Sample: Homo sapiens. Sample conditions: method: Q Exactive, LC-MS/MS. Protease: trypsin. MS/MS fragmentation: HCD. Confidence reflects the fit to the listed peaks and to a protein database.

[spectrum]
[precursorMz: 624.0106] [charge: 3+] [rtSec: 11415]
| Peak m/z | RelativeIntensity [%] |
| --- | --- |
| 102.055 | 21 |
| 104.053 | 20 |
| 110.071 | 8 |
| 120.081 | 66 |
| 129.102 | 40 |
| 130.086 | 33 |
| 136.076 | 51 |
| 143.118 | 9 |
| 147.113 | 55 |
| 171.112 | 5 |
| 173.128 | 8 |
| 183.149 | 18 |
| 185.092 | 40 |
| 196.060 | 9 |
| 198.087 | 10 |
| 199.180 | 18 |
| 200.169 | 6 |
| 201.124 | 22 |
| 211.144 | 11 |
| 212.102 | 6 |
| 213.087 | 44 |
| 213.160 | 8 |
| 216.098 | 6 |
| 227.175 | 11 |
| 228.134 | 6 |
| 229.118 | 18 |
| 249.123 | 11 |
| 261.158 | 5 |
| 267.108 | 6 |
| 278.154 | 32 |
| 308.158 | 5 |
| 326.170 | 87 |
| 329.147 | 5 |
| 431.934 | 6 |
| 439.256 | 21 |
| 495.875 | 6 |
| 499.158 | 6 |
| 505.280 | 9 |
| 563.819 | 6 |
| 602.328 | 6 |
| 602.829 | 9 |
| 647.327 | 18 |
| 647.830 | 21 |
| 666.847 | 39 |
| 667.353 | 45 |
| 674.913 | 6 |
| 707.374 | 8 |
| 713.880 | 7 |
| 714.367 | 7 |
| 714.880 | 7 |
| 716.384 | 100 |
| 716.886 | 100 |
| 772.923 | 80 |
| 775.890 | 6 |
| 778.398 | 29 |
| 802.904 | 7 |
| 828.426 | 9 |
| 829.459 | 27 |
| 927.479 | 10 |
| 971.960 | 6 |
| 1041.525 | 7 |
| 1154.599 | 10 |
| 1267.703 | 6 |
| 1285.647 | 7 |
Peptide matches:
1. DPLLVEVSRLQDNIMK (high)
PTMs: none
Molecular formula: C81H140N22O26S
Theoretical neutral mass: 1869.0030 Da
Stretches of unproven order: D1-P2, V7-D12, N13-I14
Identified fragments:
ion	m/z
immonium E	102.055
immonium M	104.053
y1-H2O	129.102
y1-NH3	130.086
y1	147.113
int. PL-CO	183.149
a2	185.092
int. LL-CO	199.180
int. VE-CO	201.124
int. PL	211.144
b2	213.087
int. LV	213.160
int. LL	227.175
int. NI	228.134
int. VE	229.118
y2	278.154
b3-H2O	308.158
b3	326.170
b4	439.256
y4	505.280
y10^2+	602.328
y10^2+ isotope	602.829
y11^2+	666.847
y11^2+ isotope	667.353
y12-H2O^2+	707.374
y12^2+	716.384
y12^2+ isotope	716.886
y13^2+	772.923